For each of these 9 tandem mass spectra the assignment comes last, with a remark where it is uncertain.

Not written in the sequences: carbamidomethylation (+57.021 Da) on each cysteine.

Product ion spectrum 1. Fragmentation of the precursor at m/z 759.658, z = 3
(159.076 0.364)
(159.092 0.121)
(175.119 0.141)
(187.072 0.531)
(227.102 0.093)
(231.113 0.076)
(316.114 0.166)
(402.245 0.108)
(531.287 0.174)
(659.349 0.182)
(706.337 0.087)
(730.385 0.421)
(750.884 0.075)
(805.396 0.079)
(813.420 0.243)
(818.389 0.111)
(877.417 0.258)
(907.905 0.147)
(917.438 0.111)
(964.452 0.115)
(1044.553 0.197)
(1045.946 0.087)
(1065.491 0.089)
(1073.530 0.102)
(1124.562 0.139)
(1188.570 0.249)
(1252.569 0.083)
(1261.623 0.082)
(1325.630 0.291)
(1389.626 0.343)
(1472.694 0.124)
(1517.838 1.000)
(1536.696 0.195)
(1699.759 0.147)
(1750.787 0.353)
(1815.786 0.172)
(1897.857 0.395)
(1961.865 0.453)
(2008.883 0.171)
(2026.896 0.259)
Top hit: GEEFDYFHDM[Oxidation]IM[Oxidation]AQEQVR
ID confidence: high, 99%
Monoisotopic mass: 2275.9514 Da; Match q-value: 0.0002; Observed mass: 2275.952 Da; Stretches of unproven order: G1-E2, D9-I11, Q16-V17
Peak identities:
175.119 → y_1
402.245 → y_3
531.287 → y_4
659.349 → y_5
730.385 → y_6
877.417 → y_7
1252.569 → y_10
1389.626 → y_11
1536.696 → y_12
1699.759 → y_13
907.905 → y_14++
1961.865 → y_15
1045.946 → y_16++
187.072 → b_2
316.114 → b_3
813.420 → y_7-CH4SO
1188.570 → y_10-CH4SO
1325.630 → y_11-CH4SO
1472.694 → y_12-CH4SO
1750.787 → y_14-CH4SO
1897.857 → y_15-CH4SO
2026.896 → y_16-CH4SO
159.076 → a_2

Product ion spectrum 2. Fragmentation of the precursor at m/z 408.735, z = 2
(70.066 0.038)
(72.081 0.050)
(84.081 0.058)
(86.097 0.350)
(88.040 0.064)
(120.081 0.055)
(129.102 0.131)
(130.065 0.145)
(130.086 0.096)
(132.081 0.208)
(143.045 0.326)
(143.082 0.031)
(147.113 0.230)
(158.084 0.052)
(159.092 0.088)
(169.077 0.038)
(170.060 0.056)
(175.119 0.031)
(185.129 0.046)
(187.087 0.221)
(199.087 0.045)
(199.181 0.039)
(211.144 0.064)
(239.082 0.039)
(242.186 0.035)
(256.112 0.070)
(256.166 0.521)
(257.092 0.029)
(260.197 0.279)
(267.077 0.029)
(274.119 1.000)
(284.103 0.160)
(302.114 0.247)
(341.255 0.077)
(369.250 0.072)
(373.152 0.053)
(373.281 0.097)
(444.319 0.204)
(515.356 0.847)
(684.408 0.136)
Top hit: DWAALIK
ID confidence: high, 99%
Monoisotopic mass: 815.4541 Da; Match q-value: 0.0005; Observed mass: 815.455 Da; Stretches of unproven order: D1-W2
Peak identities:
147.113 → y_1
260.197 → y_2
373.281 → y_3
444.319 → y_4
515.356 → y_5
302.114 → b_2
373.152 → b_3
129.102 → y_1-H2O
130.086 → y_1-NH3
242.186 → y_2-H2O
684.408 → y_6-NH3
284.103 → b_2-H2O
88.040 → a_1
274.119 → a_2
143.082 → internal AA
185.129 → internal AL
256.166 → internal AAL
369.250 → internal AALI
84.081 → imm(K-NH3)
86.097 → imm(L/I)
159.092 → imm(W)

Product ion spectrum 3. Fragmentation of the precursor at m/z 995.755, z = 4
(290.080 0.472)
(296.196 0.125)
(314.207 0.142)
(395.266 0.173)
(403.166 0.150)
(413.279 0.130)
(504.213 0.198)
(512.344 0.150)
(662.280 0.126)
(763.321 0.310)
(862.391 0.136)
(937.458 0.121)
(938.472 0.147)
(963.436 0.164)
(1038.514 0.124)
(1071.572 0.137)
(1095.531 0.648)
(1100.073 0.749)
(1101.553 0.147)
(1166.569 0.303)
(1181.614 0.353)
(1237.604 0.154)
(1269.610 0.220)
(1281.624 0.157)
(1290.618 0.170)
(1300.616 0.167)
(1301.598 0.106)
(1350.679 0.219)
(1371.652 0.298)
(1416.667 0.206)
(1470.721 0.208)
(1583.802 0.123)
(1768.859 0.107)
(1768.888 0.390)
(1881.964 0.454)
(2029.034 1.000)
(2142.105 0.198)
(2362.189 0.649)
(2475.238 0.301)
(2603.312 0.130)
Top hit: IVTVVEQTM[Oxidation]DGTSGALYGIFLNALVASLHTVGGGGGESDK
ID confidence: fairly high, 90%
Monoisotopic mass: 3978.9885 Da; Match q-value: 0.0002; Observed mass: 3978.991 Da; Stretches of unproven order: I1-T3, E6-T12, G14-L16, N22-A23, S27-H29, G32-K40
Peak identities:
763.321 → y_9
862.391 → y_10
963.436 → y_11
1300.616 → y_14
1371.652 → y_15
1470.721 → y_16
1583.802 → y_17
1768.888 → y_19
1881.964 → y_20
2029.034 → y_21
2142.105 → y_22
1071.572 → y_22++
1100.073 → y_23++
2362.189 → y_24
1181.614 → y_24++
2603.312 → y_27
314.207 → b_3
413.279 → b_4
512.344 → b_5
1290.618 → b_12
296.196 → b_3-H2O
395.266 → b_4-H2O
1416.667 → b_14-H2O

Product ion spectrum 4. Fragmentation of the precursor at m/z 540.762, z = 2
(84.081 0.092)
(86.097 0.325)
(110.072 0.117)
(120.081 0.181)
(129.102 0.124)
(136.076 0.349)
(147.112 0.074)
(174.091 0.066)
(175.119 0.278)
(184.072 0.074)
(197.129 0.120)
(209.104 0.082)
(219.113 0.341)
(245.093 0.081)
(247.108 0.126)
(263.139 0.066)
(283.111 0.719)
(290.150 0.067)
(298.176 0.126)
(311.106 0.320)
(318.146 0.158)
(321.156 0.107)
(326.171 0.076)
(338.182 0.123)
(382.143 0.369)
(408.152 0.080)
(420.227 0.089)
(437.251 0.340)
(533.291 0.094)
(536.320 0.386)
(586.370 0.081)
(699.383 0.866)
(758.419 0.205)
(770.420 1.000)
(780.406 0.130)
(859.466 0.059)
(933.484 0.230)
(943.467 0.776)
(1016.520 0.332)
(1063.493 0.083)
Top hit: M[Oxidation]YAYVVYR
ID confidence: high, 99%
Monoisotopic mass: 1079.5110 Da; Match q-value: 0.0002; Observed mass: 1079.509 Da; Stretches of unproven order: none
Peak identities:
175.119 → y_1
338.182 → y_2
437.251 → y_3
536.320 → y_4
699.383 → y_5
770.420 → y_6
933.484 → y_7
311.106 → b_2
382.143 → b_3
321.156 → y_2-NH3
420.227 → y_3-NH3
247.108 → b_2-CH4SO
318.146 → b_3-CH4SO
283.111 → a_2
263.139 → internal YV
136.076 → imm(Y)

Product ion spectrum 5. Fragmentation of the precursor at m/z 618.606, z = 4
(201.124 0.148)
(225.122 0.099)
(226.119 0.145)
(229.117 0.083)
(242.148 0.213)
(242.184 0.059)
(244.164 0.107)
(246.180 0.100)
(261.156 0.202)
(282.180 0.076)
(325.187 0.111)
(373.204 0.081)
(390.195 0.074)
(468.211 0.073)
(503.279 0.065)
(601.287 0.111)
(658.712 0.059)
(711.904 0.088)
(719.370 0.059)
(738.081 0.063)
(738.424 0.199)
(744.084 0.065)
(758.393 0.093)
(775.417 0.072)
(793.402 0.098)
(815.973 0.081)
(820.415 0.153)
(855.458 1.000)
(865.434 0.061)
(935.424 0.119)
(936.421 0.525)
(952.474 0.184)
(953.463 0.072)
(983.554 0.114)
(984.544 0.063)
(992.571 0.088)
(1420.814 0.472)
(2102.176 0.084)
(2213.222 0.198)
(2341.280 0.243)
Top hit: LQQQTGGKPIPQVIKPPTNAEVK
ID confidence: fairly high, 90%
Monoisotopic mass: 2470.3908 Da; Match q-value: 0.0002; Observed mass: 2470.395 Da; Stretches of unproven order: L1-Q2, T5-K8, P9-I10, P11-I14, P17-E21, V22-K23
Peak identities:
246.180 → y_2
758.393 → y_7
855.458 → y_8
983.554 → y_9
1420.814 → y_13
815.973 → y_15++
658.712 → y_19+++
2102.176 → y_20
744.084 → y_21+++
242.148 → b_2
2213.222 → y_21-NH3
2341.280 → y_22-NH3
225.122 → b_2-NH3
226.119 → internal PQ
229.117 → internal EV
242.184 → internal IK
325.187 → internal PQV

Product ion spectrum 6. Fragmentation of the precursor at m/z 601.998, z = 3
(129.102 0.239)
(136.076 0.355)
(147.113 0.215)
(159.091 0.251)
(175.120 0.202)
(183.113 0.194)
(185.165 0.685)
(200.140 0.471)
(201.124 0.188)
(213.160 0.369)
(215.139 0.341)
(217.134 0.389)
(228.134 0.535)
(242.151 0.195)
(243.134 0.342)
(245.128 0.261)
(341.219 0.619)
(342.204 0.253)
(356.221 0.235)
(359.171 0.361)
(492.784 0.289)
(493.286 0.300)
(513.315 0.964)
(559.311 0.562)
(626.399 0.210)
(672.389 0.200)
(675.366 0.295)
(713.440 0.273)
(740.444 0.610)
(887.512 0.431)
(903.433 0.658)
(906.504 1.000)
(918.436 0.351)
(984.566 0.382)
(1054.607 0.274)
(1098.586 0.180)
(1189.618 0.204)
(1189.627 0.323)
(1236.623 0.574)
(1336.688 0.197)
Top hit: VIELLASGDPHLPDLSK
ID confidence: high, 99%
Monoisotopic mass: 1802.9778 Da; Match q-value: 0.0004; Observed mass: 1802.972 Da; Stretches of unproven order: V1-I2, A6-D9, P10-H11, P13-S16
Peak identities:
147.113 → y_1
559.311 → y_5
672.389 → y_6
906.504 → y_8
1236.623 → y_12
675.366 → y_13++
213.160 → b_2
342.204 → b_3
129.102 → y_1-H2O
185.165 → a_2
356.221 → internal IEL

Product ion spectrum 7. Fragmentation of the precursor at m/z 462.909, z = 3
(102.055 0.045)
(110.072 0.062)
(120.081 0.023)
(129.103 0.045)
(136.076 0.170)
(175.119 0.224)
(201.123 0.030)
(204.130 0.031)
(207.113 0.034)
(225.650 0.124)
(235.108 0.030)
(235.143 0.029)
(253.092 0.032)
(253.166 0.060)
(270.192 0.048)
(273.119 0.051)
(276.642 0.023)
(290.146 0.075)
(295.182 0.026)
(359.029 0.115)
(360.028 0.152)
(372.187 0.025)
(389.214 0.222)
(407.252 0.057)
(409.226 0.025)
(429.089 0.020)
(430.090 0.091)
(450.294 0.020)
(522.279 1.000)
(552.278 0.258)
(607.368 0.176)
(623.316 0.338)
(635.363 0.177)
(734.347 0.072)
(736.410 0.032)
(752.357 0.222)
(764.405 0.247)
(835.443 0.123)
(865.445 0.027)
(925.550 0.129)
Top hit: LRHDIEAYVDR
ID confidence: high, 99%
Monoisotopic mass: 1385.7052 Da; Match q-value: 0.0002; Observed mass: 1385.705 Da; Stretches of unproven order: L1-R2
Peak identities:
175.119 → y_1
290.146 → y_2
389.214 → y_3
552.278 → y_4
276.642 → y_4++
623.316 → y_5
752.357 → y_6
865.445 → y_7
270.192 → b_2
407.252 → b_3
204.130 → b_3++
522.279 → b_4
635.363 → b_5
764.405 → b_6
835.443 → b_7
273.119 → y_2-NH3
372.187 → y_3-NH3
734.347 → y_6-H2O
253.166 → b_2-NH3
607.368 → a_5
736.410 → a_6
207.113 → internal AY-CO
235.108 → internal AY
253.092 → internal HD
102.055 → imm(E)
110.072 → imm(H)
136.076 → imm(Y)

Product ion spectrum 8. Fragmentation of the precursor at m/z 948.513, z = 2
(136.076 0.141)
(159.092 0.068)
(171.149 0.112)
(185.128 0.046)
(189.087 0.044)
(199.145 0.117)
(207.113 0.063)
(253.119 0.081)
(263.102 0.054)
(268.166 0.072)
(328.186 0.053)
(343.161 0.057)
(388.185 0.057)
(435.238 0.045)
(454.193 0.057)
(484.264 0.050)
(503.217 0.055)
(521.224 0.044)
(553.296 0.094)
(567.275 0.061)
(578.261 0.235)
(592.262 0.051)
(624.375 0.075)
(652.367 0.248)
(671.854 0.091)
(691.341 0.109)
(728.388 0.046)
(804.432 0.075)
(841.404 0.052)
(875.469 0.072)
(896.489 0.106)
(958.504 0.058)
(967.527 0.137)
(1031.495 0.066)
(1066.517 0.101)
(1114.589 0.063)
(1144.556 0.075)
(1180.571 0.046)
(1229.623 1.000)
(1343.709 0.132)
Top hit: [Gln->pyro-Glu]-QNDILVALDGILNVYPR
ID confidence: low, 60%
Other possibilities: FGRKGVAINFVTSEDVR with an M+1 precursor (very low, 10%)
Observed mass: 1895.011 Da
Peak identities (best match):
435.238 → y_3
454.193 → b_4
567.275 → b_5
136.076 → imm(Y)

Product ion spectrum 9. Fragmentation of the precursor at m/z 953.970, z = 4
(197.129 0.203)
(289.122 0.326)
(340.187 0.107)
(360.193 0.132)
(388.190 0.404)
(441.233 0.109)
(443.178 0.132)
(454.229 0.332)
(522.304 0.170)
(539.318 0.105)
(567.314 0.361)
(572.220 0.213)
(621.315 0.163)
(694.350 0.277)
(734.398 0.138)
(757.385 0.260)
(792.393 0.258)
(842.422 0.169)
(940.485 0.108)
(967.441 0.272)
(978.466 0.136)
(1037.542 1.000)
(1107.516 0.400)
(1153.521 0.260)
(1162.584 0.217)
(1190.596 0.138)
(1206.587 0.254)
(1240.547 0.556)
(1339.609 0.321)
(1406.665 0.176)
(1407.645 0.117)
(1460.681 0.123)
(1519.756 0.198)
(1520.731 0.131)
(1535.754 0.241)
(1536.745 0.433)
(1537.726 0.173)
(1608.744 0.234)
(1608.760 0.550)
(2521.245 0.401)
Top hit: VPYGDFIWEVQSGVCVVGVLPTDEEPVFGDSFLR
ID confidence: fairly high, 90%
Monoisotopic mass: 3811.8444 Da; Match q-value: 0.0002; Observed mass: 3811.851 Da; Stretches of unproven order: V1-P2, G4-I7, Q11-L20, P21-E25, V27-F28, G29-D30, S31-R34
Peak identities:
522.304 → y_4
694.350 → y_6
940.485 → y_8
1037.542 → y_9
1608.760 → y_14
197.129 → b_2
360.193 → b_3
792.393 → b_7
978.466 → b_8
1107.516 → b_9
1206.587 → b_10
1460.681 → b_13-H2O
443.178 → internal PTDE
572.220 → internal PTDEE

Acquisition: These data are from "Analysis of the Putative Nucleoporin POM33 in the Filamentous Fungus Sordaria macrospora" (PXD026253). The analysed material came from Sordaria macrospora. The study asks which proteins interact with the putative nucleoporin POM33 in Sordaria macrospora, and whether it anchors the STRIPAK complex. TagRFP-T pulldowns from a POM33-TagRFP-T complemented deletion strain were compared with a free TagRFP-T control strain, with three biological replicates in two independent experiments, followed by label-free quantification. The protease used was trypsin. Measured on Q Exactive HF. Note that fragments of known charge are reported as if singly charged.